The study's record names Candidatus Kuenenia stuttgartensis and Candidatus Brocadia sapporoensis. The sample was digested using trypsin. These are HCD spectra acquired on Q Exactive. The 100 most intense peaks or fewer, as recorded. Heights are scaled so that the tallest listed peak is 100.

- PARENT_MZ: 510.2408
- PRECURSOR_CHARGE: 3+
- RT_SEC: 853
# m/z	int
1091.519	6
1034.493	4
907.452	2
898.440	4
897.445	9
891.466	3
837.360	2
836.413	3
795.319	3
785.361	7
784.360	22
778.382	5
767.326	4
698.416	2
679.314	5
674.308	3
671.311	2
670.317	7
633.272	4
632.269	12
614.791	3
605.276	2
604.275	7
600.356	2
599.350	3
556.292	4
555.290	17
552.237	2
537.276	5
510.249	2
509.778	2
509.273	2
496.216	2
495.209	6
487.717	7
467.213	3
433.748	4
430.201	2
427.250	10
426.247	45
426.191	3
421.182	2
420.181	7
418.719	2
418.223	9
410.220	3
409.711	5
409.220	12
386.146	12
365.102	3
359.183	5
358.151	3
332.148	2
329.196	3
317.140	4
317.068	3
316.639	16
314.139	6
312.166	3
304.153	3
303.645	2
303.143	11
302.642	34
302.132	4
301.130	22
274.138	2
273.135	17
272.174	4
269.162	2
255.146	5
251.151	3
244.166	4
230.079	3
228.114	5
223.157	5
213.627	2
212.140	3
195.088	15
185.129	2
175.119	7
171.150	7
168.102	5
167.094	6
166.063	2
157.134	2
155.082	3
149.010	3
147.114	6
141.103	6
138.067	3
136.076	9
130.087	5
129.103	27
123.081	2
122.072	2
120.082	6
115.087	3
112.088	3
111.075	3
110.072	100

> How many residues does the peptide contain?
13 residues long.

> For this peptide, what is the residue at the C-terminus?
Arginine, symbol R.

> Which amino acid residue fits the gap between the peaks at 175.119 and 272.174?
The step is 97.055; proline (P) has residue mass 97.053 and matches it.

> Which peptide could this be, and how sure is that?
1) HYHGHINDEPGPR: very strong, 99%

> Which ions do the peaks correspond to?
{"175.119": "y1", "272.174": "y2", "329.196": "y3", "426.247": "y4", "213.627": "y4^2+", "555.290": "y5", "670.317": "y6", "784.360": "y7", "897.445": "y8", "1034.493": "y9", "1091.519": "y10", "614.791": "y11^2+", "301.130": "b2", "495.209": "b4", "632.269": "b5", "316.639": "b5^2+", "430.201": "b7^2+", "487.717": "b8^2+", "552.237": "b9^2+", "255.146": "y2-17", "312.166": "y3-17", "409.220": "y4-17", "537.276": "y5-18", "767.326": "y7-17", "420.181": "b3-18", "273.135": "a2", "467.213": "a4", "604.275": "a5", "155.082": "int PG", "167.094": "int HG-28", "195.088": "int HG", "223.157": "int HI-28", "230.079": "int ND", "251.151": "int HI", "332.148": "int HGH", "358.151": "int YHG", "110.072": "H immonium", "112.088": "R-17 immonium", "136.076": "Y immonium", "111.075": "H immonium isotope", "274.138": "a2 isotope", "302.132": "b2 isotope", "317.140": "b5^2+ isotope", "410.220": "y4-17 isotope", "421.182": "b3-18 isotope", "427.250": "y4 isotope", "496.216": "b4 isotope", "556.292": "y5 isotope", "605.276": "a5 isotope", "633.272": "b5 isotope", "785.361": "y7 isotope"}